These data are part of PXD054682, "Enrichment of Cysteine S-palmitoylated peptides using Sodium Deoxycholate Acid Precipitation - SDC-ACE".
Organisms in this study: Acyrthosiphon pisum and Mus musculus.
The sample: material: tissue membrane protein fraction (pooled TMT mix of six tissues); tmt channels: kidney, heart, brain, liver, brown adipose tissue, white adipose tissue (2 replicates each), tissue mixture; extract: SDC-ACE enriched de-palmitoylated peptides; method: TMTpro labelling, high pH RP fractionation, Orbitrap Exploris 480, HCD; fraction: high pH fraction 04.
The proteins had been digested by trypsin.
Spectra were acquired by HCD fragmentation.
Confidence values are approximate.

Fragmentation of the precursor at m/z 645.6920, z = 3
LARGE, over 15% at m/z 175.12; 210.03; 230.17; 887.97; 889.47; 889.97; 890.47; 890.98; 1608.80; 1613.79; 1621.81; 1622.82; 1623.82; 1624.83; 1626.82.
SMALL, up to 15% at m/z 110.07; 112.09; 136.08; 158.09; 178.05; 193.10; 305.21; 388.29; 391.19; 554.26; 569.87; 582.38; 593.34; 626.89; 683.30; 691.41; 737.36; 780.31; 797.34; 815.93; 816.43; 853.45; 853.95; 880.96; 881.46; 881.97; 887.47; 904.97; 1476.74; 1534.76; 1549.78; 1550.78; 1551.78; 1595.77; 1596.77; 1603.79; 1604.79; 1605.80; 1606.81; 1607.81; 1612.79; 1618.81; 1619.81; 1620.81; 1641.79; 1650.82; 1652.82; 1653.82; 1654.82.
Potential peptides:
  K[TMTpro]C[Carbamidomethyl]LK[TMTpro]NEYSER	60%
  [TMTpro]-KC[Carbamidomethyl]LK[TMTpro]NEYSER	30%
Neutral mass: 1934.054 Da
Assignments, taking the likeliest candidate: immonium R-NH3 112.09, immonium Y 136.08, y1-NH3 158.09, y1 175.12, intact tag 305.21, y3 391.19, y4 554.26, b4++ 569.87, b2 593.34, b5++ 626.89, y5 683.30, b6++ 691.41, y6-NH3 780.31, y6 797.34